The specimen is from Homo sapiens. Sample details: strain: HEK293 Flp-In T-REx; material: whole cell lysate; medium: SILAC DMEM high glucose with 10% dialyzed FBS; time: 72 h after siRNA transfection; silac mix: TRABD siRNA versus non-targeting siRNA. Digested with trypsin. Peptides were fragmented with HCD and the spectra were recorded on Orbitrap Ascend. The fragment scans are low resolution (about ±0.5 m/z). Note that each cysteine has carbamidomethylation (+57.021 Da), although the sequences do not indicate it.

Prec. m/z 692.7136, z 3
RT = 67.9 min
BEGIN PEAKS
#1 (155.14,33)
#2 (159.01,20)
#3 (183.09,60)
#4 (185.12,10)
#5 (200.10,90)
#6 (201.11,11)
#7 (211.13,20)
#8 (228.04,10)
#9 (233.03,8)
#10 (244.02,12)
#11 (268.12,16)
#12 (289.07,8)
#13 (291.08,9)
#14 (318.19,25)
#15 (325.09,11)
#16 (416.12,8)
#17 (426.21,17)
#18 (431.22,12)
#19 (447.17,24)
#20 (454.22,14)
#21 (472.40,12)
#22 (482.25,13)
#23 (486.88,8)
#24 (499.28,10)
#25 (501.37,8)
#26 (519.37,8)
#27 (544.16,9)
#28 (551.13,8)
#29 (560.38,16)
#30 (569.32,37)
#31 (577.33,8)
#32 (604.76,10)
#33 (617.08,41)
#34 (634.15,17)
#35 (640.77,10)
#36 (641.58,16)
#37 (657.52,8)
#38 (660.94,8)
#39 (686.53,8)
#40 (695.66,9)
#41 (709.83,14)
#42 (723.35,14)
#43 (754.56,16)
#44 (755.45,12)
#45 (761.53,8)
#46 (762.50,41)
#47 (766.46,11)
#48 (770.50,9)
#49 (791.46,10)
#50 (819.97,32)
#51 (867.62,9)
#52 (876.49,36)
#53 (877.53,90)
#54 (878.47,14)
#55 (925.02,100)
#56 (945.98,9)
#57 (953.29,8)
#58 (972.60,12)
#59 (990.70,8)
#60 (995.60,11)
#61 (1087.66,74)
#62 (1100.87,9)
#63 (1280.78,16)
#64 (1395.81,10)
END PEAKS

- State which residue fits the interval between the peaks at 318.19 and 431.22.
  A gap of 113.03 fits leucine or isoleucine (L/I), residue mass 113.08.

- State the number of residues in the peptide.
  It has 17 residues.

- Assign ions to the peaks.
  155.14 -> y1; 159.01 -> imm. W; 200.10 -> a2; 211.13 -> b2-NH3; 228.04 -> b2; 318.19 -> y2; 325.09 -> b3; 431.22 -> y3; 544.16 -> b10²⁺ or y8²⁺; 617.08 -> y15³⁺; 762.50 -> y5-H2O; 791.46 -> y12²⁺; 819.97 -> y13²⁺; 867.62 -> y14-H2O²⁺; 876.49 -> y14²⁺; 877.53 -> y6; 878.47 -> y6 13C; 925.02 -> y15²⁺; 953.29 -> b16-NH3²⁺; 972.60 -> y7-H2O or y16-H2O²⁺; 990.70 -> y7; 1087.66 -> y8; 1280.78 -> y10; 1395.81 -> y11

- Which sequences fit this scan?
  NLPLGWDGK[+8.0142]PIPYWLYK[+8.0142]
Probability correct: 99%

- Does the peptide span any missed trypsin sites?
  It has none.

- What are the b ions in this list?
  b2 and b3.